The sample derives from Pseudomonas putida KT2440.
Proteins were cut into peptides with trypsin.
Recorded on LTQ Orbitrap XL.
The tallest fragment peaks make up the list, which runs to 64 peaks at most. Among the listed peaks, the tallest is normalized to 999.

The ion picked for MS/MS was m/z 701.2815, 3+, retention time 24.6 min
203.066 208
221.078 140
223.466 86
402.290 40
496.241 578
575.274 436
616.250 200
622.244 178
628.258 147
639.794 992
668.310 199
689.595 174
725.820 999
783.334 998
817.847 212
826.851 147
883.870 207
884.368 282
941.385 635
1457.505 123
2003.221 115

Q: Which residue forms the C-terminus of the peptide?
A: It is aspartate (D).

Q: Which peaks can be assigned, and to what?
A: {"221.078": "y2", "496.241": "b8 2+", "575.274": "b10 2+", "639.794": "b11 2+", "668.310": "b12 2+", "725.820": "b13 2+", "783.334": "b14 2+", "826.851": "b15 2+", "883.870": "b16 2+", "941.385": "b17 2+", "203.066": "y2-H2O", "817.847": "b15-H2O 2+", "884.368": "b16 2+ 13C"}

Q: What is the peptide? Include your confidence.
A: RERPEHADSAEGDDSNDSD 0.99